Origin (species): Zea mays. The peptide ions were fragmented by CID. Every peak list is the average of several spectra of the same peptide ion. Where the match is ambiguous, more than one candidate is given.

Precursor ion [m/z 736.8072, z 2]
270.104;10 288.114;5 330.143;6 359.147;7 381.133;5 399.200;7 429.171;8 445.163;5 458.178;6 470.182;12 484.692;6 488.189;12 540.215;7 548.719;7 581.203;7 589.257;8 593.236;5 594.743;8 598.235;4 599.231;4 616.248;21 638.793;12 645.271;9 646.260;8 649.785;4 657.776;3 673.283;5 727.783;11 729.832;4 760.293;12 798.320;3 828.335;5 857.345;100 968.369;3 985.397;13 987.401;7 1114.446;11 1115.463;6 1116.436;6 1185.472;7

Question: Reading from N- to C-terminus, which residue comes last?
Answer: R, arginine.

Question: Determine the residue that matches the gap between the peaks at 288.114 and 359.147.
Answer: Subtraction gives 71.033, which matches the residue mass of alanine (A) (71.037).

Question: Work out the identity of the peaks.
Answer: 270.104 (b3-H2O) | 288.114 (b3) | 359.147 (b4) | 399.200 (y3) | 429.171 (y7²⁺) | 458.178 (EAEQ internal) | 470.182 (b5-H2O) | 484.692 (y8-NH3²⁺) | 488.189 (b5) | 548.719 (y9-H2O²⁺) | 593.236 (y10²⁺) | 598.235 (b6-H2O) | 599.231 (b6-NH3) | 616.248 (b6) | 645.271 (y5) | 657.776 (y11²⁺) | 727.783 (parent-H2O²⁺) | 760.293 (y6) | 828.335 (b8) | 857.345 (y7) | 968.369 (y8-NH3) | 985.397 (y8) | 1114.446 (y9) | 1115.463 (y9+i) | 1185.472 (y10)

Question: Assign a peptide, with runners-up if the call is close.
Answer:
  GTEAEQPDMDSHR	high, 99%

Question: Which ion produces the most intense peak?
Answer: The ion observed at m/z 857.345 is y7. It represents the last 7 residues (PDMDSHR), charge 1+.

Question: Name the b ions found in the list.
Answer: b3, b4, b5, b6 and b8.